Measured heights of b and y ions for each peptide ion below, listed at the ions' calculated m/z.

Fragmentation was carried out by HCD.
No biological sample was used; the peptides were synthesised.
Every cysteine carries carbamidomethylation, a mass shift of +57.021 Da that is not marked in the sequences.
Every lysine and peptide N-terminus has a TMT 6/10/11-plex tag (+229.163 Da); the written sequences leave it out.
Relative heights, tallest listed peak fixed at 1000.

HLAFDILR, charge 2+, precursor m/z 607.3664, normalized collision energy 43
175.12;1000 <y1>
401.29;890 <y3>
367.23;720 <b1>
813.45;620 <b5>
480.31;340 <b2>
407.23;310 <b5(2+)>
551.35;300 <b3>
847.50;200 <y7>
734.42;130 <y6>
288.20;120 <y2>
698.42;70 <b4>
516.31;60 <y4>
663.38;50 <y5>
926.53;40 <b6>
349.71;30 <b4(2+)>
332.19;10 <y5(2+)>

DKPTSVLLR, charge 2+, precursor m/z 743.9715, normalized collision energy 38
571.88;1000 <y8(2+)>
175.12;580 <y1>
600.37;440 <b7(2+)>
543.83;370 <b6(2+)>
345.20;260 <b1>
494.30;230 <b5(2+)>
785.49;210 <y7>
1142.75;200 <y8>
656.92;170 <b8(2+)>
1312.82;170 <b8>
702.46;110 <b2>
1199.74;110 <b7>
1086.66;80 <b6>
288.20;50 <y2>
401.29;50 <y3>
587.39;40 <y5>

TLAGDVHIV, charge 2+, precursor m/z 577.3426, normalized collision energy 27
462.26;1000 <b7(2+)>
518.80;410 <b8(2+)>
786.46;190 <b6>
687.39;170 <b5>
467.30;80 <y4>
368.23;50 <y3>
231.17;30 <y2>
923.51;30 <b7>